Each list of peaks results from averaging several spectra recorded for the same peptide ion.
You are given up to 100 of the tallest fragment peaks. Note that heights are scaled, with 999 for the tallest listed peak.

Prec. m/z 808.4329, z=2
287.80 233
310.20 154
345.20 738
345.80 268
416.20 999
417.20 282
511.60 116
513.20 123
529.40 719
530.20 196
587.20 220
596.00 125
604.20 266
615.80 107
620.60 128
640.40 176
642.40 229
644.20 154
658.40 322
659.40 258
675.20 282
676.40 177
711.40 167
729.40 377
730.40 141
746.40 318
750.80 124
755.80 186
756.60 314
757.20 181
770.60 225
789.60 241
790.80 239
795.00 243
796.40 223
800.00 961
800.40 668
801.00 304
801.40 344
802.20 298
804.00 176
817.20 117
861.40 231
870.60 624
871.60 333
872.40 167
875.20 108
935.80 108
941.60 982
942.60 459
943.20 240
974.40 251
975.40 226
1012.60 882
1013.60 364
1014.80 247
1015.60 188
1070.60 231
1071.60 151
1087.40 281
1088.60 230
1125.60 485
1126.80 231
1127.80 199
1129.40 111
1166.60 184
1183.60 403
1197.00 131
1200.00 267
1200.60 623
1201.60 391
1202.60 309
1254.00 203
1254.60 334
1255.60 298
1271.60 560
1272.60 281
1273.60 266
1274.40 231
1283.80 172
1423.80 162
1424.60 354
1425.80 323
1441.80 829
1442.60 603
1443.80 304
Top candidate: NAM(+15.99)SALAANNLLAGLR (99%)
Cleavages seen: 11 of 15
Explained peaks:
y3	345.20
y4	416.20
y4 iso1	417.20
y5	529.40
b6-17	587.20
b6	604.20
y6	642.40
b7	675.20
b8	746.40
y7	756.60
p-17(2+)	800.40
y8	870.60
y8 iso1	871.60
y9	941.60
y9 iso1	942.60
b10	974.40
y10	1012.60
y10 iso1	1013.60
b11-17	1070.60
b11-17 iso1	1071.60
b11	1087.40
b11 iso1	1088.60
y11	1125.60
b12-17	1183.60
b12	1200.60
b12 iso1	1201.60
b13-17	1254.60
b13-17 iso1	1255.60
b13	1271.60
b13 iso1	1272.60
y13	1283.80
b15-18	1423.80
b15	1441.80

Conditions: Biological source: Danio rerio. Fragmentation technique: CID. Fragments were measured at unit resolution, so match them within 0.5 m/z.